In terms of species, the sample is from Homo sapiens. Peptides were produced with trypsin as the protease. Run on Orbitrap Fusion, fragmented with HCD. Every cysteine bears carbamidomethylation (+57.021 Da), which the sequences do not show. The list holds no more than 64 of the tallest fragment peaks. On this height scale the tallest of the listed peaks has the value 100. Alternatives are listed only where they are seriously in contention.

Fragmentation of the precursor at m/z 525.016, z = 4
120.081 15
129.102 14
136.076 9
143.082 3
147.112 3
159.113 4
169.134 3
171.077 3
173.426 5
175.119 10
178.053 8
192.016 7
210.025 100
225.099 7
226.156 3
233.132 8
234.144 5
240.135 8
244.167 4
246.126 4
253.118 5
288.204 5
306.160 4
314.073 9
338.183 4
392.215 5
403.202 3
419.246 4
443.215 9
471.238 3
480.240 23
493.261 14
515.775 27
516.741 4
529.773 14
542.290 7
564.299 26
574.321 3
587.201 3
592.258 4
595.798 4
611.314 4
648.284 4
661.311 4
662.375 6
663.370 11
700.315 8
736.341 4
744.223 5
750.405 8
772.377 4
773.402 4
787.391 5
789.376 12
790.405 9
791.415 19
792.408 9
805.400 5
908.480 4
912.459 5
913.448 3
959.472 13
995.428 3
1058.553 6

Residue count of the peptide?
22 residues.

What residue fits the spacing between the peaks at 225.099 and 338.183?
The two peaks differ by 113.084; this matches leucine or isoleucine (L/I), residue mass 113.084.

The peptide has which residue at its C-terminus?
Lysine (K).

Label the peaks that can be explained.
m/z 147.112: y1
m/z 234.144: y2
m/z 392.215: y4
m/z 493.261: y5
m/z 564.299: y6
m/z 663.370: y7
m/z 750.405: y8
m/z 908.480: y10
m/z 225.099: b2
m/z 338.183: b3
m/z 805.400: b8
m/z 403.202: b8++
m/z 959.472: b10
m/z 480.240: b10++
m/z 1058.553: b11
m/z 529.773: b11++
m/z 129.102: y1-H2O
m/z 419.246: b4-H2O
m/z 787.391: b8-H2O
m/z 471.238: b10-H2O++

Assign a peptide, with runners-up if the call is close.
SHLVHGSSPGVMGTSVATSASK
Match probability: 99%